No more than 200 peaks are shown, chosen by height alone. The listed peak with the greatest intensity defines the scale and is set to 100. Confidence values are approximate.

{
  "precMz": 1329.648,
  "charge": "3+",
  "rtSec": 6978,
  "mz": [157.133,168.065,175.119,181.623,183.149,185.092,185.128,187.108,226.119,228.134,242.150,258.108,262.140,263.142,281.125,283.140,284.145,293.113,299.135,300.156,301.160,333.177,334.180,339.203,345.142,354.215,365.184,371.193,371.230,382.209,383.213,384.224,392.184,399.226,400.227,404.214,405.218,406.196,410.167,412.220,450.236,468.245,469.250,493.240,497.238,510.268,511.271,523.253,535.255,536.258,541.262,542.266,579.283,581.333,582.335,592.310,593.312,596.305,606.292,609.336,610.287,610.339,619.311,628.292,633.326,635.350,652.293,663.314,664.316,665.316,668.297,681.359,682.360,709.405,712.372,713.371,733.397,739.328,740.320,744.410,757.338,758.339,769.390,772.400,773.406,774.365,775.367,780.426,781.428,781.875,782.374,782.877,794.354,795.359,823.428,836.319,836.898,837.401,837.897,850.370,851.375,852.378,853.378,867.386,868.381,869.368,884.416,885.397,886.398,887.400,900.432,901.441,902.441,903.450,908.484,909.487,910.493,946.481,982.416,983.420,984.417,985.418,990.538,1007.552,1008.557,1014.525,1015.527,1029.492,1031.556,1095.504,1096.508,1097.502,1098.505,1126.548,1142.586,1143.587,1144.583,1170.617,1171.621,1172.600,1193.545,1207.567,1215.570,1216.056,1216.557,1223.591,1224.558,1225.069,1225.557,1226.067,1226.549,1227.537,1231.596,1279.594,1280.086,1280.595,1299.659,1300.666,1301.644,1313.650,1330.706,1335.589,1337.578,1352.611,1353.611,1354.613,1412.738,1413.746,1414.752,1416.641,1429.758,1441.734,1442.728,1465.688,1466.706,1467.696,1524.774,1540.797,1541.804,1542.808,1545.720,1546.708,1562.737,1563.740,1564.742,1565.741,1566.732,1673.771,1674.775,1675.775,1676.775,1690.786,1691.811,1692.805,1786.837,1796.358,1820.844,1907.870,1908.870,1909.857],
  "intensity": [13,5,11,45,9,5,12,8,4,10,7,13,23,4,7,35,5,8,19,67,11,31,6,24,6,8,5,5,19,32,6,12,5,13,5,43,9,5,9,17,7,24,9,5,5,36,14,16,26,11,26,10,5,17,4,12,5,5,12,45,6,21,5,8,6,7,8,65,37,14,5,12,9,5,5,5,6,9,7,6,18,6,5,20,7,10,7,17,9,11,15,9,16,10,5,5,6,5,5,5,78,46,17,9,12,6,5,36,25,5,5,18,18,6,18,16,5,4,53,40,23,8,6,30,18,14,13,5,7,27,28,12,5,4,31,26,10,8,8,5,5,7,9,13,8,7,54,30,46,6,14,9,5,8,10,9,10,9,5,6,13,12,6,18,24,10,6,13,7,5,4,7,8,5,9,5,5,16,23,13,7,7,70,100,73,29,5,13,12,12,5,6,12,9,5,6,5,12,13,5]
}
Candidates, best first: {"AIDVPGQVQVYELQPSNLESEQPLQEIMGMGAMAADK": "secure"}
Modified residues: none; Elemental formula: C171H276N44O59S3; Calculated monoisotopic mass: 3985.9111 Da; Neutral mass: 3985.922 Da; Residues the ladder does not order: A1-I2, P5-Q7, P15-E21, Q25-E26, D36-K37
What each peak is: 1563.740 (y15 13C); 851.375 (y9); 1564.742 (y15 13C2); 1562.737 (y15); 300.156 (b3); 663.314 (y7); 982.416 (y10); 852.378 (y9 13C); 609.336 (int(PGQVQV)); 404.214 (y4); 983.420 (y10 13C); 664.316 (y7 13C); 510.268 (int(PGQVQ)); 283.140 (int(PGQ)); 382.209 (int(VPGQ)); 333.177 (y3); 1007.552 (b10); 1565.741 (y15 13C3); 1096.508 (y11 13C); 1095.504 (y11); 535.255 (y5); 541.262 (int(PSNLE)); 468.245 (int(ELQP)); 339.203 (int(LQP)); 1353.611 (y13 13C); 1541.804 (b14 13C); 984.417 (y10 13C2); 262.140 (y2); 610.339 (int(PGQVQV) 13C); 299.135 (int(PSN)); 371.230 (a4); 908.484 (b9); 1008.557 (b10 13C); 1352.611 (y13); 780.426 (b8); 412.220 (int(PSNL)); 853.378 (y9 13C2); 581.333 (int(PLQEI)); 794.354 (y8); 1540.797 (b14); 909.487 (b9 13C); 782.374 (y15²⁺ 13C); 665.316 (y7 13C2); 511.271 (int(PGQVQ) 13C); 157.133 (a2); 1542.808 (b14 13C2); 1673.771 (y16-NH3); 399.226 (b4); 258.108 (int(EQ)); 681.359 (b7); 185.128 (b2); 1674.775 (y16-NH3 13C); 606.292 (y6); 1675.775 (y16-NH3 13C2); 536.258 (y5 13C); 781.875 (y15²⁺); 301.160 (b3 13C); 542.266 (int(PSNLE) 13C); 1299.659 (b12); 1280.086 (y24-NH3²⁺ 13C); 1354.613 (y13 13C2); 228.134 (int(QV)); 795.359 (y8 13C); 682.360 (b7 13C); 1300.666 (b12 13C); 469.250 (int(ELQP) 13C); 405.218 (y4 13C); 782.877 (y15²⁺ 13C2); 1280.595 (y24-NH3²⁺ 13C2); 781.428 (b8 13C); 985.418 (y10 13C3); 628.292 (int(PSNLES)); 293.113 (int(YE)); 1171.621 (b11 13C); 1279.594 (y24-NH3²⁺); 1170.617 (b11); 281.125 (int(PSN-H2O)); 1545.720 (y15-NH3); 242.150 (int(LQ)); 1690.786 (y16); 383.213 (int(VPGQ) 13C); 345.142 (int(SEQ)); 334.180 (y3 13C); 836.898 (y16-H2O²⁺); 1412.738 (b13); 837.401 (y16-H2O²⁺ 13C); 668.297 (y13-NH3²⁺); 284.145 (int(PGQ) 13C); 1676.775 (y16-NH3 13C3); 371.193 (int(ELQ)); 910.493 (b9 13C2); 406.196 (int(YEL)); 837.897 (y16-H2O²⁺ 13C2); 400.227 (b4 13C); 392.184 (int(VYE)); 712.372 (int(PLQEIM)); 185.092 (int(PS)); 1465.688 (y14); 582.335 (int(PLQEI) 13C); 226.119 (int(QP)); 263.142 (y2 13C)

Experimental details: The analysed material came from Cricetulus griseus. Proteolytic enzyme: trypsin. Mass spectrometer: Orbitrap Eclipse. Fragmentation method: HCD.